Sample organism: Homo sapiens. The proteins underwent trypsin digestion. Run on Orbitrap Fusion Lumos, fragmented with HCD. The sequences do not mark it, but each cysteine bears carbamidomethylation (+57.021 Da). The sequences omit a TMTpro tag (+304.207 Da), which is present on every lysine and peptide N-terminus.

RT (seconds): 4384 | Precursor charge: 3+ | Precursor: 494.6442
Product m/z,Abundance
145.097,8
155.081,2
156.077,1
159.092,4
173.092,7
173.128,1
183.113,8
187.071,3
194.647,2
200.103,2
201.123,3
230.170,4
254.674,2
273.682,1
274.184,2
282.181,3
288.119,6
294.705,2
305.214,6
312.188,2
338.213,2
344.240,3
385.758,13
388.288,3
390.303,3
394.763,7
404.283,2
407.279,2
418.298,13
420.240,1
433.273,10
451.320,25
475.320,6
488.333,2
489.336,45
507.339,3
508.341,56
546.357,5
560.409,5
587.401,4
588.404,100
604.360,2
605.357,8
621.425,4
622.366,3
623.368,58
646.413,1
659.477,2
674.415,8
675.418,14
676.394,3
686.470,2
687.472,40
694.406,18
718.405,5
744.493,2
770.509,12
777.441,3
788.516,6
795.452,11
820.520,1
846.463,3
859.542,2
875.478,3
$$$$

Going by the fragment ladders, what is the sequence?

Precursor m/z 494.6442 at 3+ works out to 1480.911 Da neutral mass.

y series from the C-terminal end, starting value H2O + H+ (19.018):
y1 451.320: +432.302 = K(+304.21)
y2 508.341: +57.021 = G
y3 623.368: +115.027 = D
y4 694.406: +71.038 = A
y5 795.452: +101.046 = T
Delta mass, final y ion to intact peptide (MH+): 686.47 = a gap that this step does not resolve

b ions, from the N-terminus, starting at a proton (1.007):
b1 418.298: +417.291 = L/I with the terminal +304.21
b2 489.336: +71.038 = A
b3 588.404: +99.068 = V
b4 687.472: +99.068 = V
b5 788.516: +101.044 = T

IAVVTADGK is the matched peptide, and its calculated mass is 1480.911 Da. The steps do not tell L from I, so the letters chosen there are not shown by the ladders.

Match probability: 99%
Peak assignments: 145.097 internal TA-28, 155.081 internal TA-18, 173.092 internal TA, 173.128 internal VT-28, 183.113 internal VT-18, 187.071 internal AD, 201.123 internal VT, 254.674 y2^2, 288.119 internal TAD, 305.214 intact tag, 312.188 y3^2, 390.303 a1, 418.298 b1, 451.320 y1, 489.336 b2, 508.341 y2, 560.409 a3, 588.404 b3, 605.357 y3-18, 623.368 y3, 659.477 a4, 676.394 y4-18, 687.472 b4, 694.406 y4, 770.509 b5-18, 777.441 y5-18, 788.516 b5, 795.452 y5